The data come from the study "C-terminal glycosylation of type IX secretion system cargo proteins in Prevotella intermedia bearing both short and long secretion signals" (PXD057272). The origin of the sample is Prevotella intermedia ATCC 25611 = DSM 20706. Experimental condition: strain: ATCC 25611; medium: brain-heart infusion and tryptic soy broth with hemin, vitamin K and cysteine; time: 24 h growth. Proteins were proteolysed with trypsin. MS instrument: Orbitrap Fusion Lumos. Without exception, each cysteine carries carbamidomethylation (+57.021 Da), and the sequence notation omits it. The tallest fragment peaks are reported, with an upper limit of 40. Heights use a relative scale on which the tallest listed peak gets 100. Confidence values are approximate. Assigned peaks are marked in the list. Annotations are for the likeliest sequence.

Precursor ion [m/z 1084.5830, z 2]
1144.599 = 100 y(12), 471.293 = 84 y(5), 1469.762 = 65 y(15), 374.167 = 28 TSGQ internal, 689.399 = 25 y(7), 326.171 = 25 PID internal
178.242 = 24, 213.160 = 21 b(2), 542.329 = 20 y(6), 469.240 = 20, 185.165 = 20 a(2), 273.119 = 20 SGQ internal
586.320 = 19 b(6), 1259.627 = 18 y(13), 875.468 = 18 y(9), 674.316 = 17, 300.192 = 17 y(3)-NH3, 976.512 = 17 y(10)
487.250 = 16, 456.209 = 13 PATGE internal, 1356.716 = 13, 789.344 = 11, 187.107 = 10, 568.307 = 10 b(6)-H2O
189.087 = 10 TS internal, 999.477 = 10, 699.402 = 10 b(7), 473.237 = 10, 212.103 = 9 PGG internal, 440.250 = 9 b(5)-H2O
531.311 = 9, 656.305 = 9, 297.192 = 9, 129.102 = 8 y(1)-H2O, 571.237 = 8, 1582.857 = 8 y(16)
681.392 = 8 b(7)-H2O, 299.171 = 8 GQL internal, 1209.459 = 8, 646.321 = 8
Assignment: VITSGQLPIDPATGEFAPGGIK
Confidence in the match: 90%
Chemical formula: C98H158N24O31; Calculated mass: 2167.1525 Da; Mass error: -0.5 ppm; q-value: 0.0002; Cleavage: one end was not made by the enzyme